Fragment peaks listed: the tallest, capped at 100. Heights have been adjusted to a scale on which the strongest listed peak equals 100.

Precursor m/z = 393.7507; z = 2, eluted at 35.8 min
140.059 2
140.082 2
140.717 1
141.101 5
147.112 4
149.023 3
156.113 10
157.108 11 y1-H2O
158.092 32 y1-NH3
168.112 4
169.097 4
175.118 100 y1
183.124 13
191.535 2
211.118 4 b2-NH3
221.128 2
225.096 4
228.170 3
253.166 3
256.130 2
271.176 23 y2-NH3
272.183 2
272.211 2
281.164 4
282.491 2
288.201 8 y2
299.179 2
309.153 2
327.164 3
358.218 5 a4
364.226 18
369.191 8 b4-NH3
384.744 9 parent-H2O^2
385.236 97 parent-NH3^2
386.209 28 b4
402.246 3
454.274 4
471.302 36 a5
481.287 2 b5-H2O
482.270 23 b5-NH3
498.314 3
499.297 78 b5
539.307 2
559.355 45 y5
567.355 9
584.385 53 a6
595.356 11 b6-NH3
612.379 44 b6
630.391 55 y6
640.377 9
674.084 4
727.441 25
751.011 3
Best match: RASAILR
P(correct): 45%
Alternative assignments: RAASLLR, probability 30%
More than one peptide fits the precursor and some of the fragments.
Observed mass: 785.487 Da

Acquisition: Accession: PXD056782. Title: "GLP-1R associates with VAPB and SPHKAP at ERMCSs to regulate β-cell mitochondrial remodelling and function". Sample origin: Rattus norvegicus. Recorded for this sample: material: beta cell line (insulinoma cells); extract: anti-FLAG co-immunoprecipitate, on-bead tryptic digest. The protein sample was treated with trypsin for digestion. Precursors were fragmented using HCD; instrument: Q Exactive.